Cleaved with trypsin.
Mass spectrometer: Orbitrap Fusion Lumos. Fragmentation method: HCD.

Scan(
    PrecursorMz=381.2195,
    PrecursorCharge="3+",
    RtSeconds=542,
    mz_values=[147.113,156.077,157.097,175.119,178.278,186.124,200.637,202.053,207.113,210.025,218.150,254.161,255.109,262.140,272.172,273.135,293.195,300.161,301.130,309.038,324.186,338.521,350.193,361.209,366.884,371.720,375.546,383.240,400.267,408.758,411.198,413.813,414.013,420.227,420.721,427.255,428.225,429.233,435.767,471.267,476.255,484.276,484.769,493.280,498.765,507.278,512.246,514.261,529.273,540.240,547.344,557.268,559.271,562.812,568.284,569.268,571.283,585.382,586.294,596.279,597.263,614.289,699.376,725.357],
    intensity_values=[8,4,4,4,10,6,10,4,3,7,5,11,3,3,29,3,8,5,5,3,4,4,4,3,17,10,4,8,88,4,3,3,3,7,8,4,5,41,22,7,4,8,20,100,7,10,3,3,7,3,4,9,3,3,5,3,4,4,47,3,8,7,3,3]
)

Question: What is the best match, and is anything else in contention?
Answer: (+43.01)-IDREGKPRK
Confidence: 90%

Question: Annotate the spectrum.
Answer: 493.280 [y8++], 400.267 [y3], 586.294 [a5], 435.767 [y7++], 484.769 [y8-NH3++], 254.161 [internal PR], 200.637 [y3++], 557.268 [b4], 383.240 [y3-NH3], 484.276 [y8-H2O++], 597.263 [b5-NH3], 147.113 [y1], 293.195 [y5++], 529.273 [a4], 471.267 [internal REGK], 614.289 [b5], 186.124 [internal GK], 428.225 [b3], 585.382 [y5], 375.546 [precursor-NH3+++], 427.255 [y7-NH3++], 157.097 [b1], 411.198 [b3-NH3], 596.279 [b5-H2O], 540.240 [b4-NH3], 725.357 [b6-NH3]